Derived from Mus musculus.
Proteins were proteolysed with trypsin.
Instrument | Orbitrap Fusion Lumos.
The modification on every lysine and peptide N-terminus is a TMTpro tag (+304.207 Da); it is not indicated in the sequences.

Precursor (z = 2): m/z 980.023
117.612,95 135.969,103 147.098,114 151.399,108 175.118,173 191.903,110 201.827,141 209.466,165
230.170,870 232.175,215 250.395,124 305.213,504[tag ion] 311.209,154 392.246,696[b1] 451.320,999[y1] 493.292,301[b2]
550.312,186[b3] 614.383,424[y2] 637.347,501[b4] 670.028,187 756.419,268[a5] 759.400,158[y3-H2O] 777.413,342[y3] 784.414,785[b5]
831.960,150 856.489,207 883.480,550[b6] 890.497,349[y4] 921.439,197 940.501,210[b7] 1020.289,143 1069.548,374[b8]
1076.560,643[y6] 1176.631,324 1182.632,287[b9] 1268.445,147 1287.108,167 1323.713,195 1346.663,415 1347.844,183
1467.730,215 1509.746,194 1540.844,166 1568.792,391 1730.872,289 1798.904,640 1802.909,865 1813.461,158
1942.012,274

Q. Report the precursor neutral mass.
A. By the relation M = (m/z − 1.00728) × 2, M is 1958.031 Da.

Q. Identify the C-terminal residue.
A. Lysine [K].

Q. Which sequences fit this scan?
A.
  STGSFVGELM(+31.99)YK, highly likely, 90%

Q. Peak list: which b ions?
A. b1, b2, b3, b4, b5, b6, b7, b8 and b9.